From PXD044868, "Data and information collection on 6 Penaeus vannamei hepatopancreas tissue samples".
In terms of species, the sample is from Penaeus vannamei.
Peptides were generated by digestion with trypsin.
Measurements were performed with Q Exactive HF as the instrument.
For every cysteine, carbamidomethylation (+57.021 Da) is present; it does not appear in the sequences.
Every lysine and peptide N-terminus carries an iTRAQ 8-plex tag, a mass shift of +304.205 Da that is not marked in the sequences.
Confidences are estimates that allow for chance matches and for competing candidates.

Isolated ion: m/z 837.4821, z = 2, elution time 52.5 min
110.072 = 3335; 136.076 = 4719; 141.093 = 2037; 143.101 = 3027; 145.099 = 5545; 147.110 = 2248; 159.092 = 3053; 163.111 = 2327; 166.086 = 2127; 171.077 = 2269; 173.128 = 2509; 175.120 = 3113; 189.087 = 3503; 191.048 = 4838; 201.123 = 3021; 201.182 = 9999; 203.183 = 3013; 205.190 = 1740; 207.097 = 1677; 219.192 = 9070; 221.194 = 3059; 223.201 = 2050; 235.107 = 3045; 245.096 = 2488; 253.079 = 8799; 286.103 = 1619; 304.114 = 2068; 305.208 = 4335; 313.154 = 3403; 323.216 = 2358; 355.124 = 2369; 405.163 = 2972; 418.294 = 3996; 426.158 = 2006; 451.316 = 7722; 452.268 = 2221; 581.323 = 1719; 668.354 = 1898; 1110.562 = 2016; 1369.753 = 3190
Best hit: FESIEEALK, probable, 90%
Molecular formula: C62[13C]14H124N16[15N]2O23
Backbone bonds with an ion: 4 of 8
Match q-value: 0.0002
Taxon: Penaeus vannamei
Measured neutral mass: 1672.950 Da
Residues the ladder does not order: F1-E2, I4-A7
Interpreted peaks:
- 451.316: y1
- 1110.562: b7
- 668.354: b3
- 581.323: b2